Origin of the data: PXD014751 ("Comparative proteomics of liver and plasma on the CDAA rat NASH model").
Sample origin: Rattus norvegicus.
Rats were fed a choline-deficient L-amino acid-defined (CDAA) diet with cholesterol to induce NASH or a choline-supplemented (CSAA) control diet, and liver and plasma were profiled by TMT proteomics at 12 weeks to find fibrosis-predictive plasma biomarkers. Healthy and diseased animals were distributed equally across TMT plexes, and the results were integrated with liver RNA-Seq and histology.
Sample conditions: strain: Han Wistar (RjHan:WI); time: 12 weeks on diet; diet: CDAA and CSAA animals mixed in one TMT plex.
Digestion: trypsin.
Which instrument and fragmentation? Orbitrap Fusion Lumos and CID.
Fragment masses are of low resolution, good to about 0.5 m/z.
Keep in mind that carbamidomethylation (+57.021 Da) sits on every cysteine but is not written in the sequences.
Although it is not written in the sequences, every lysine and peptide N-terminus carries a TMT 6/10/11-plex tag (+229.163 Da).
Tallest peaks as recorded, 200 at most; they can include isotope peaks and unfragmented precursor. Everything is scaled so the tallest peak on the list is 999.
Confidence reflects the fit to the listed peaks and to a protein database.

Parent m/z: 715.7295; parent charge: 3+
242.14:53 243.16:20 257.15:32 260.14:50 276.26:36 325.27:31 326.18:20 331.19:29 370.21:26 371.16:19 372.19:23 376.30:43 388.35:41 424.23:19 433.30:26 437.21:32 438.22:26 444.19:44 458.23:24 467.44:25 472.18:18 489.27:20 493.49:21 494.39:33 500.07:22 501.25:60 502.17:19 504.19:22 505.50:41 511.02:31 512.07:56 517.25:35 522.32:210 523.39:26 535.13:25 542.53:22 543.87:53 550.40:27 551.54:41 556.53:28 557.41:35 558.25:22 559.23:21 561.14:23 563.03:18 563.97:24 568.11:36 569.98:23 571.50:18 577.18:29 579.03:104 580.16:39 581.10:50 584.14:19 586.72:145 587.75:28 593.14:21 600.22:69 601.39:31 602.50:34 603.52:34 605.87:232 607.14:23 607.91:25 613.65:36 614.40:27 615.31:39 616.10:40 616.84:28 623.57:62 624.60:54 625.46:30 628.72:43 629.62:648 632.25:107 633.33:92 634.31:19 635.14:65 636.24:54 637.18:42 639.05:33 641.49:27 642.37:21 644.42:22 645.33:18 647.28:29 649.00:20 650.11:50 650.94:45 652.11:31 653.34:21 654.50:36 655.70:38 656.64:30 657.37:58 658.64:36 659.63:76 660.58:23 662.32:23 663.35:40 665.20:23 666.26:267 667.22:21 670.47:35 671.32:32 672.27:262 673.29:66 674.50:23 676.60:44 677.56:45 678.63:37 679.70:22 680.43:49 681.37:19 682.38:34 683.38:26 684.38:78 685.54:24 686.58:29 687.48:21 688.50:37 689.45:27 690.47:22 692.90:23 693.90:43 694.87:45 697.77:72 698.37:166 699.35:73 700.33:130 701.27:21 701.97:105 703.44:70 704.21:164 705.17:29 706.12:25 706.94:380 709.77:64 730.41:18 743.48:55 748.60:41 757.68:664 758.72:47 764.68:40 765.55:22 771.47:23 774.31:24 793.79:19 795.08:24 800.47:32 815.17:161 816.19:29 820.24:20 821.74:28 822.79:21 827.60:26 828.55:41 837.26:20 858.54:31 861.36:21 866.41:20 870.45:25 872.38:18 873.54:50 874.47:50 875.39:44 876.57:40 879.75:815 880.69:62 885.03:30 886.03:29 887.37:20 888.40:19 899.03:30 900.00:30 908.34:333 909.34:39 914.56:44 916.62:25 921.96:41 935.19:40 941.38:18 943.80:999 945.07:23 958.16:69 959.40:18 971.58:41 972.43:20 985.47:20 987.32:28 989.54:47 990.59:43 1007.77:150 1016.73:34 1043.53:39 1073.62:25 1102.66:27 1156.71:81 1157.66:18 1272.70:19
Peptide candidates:
  ELSLAGNELKDEGAQL [firm]
Modified residues: only the fixed ones
Formula: C87[13C]8H159N21[15N]2O32
Calculated monoisotopic mass: 2144.1731 Da
Error: -3.0 ppm
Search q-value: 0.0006
Protein: Ribonuclease inhibitor (Rnh1, P29315)
Protein positions: 283-298
Measured neutral mass: 2144.167 Da
Cleavage: one end was not made by the enzyme
Order taken from the database: E1-L4
Identified fragments:
ion	m/z
y2	260.14
y5	517.25
b8++	522.32
b9++	579.03
y6	632.25
b4	672.27
y11++	701.97
b5	743.48
b10++	757.68
b6	800.47
b11++	815.17
b12++	879.75
b13++	908.34
b7	914.56
b14++	943.80
y7	989.54
b15++	1007.77
b8	1043.53
y8	1102.66
b9	1156.71
b9 iso1	1157.66